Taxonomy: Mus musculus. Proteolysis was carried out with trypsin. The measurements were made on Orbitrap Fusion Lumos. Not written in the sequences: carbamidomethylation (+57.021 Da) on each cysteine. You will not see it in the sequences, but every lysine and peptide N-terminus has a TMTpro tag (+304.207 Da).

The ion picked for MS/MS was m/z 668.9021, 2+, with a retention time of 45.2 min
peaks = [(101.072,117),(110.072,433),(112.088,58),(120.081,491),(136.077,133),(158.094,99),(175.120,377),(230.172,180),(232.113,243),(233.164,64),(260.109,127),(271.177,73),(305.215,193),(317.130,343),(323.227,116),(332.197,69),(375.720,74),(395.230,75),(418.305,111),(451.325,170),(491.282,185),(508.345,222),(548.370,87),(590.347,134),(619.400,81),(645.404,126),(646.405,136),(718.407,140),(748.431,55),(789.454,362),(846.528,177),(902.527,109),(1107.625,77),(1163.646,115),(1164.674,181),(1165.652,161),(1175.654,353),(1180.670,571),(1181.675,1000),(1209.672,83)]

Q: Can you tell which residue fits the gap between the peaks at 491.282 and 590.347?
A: The match is valine (V): gap 99.065, residue mass 99.068.

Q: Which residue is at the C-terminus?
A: It is arginine (R).

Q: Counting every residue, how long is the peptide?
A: Length: 9 residues.

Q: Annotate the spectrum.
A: 101.072 (imm(Q)), 112.088 (imm(R-NH3)), 120.081 (imm(F)), 158.094 (y1-NH3), 175.120 (y1), 271.177 (y2-NH3), 305.215 (tag ion), 332.197 (ALF internal), 491.282 (b2), 590.347 (b3), 619.400 (y5), 718.407 (b4), 789.454 (b5), 846.528 (y7), 902.527 (b6)

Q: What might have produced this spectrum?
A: GEVQALFLR, probability 0.98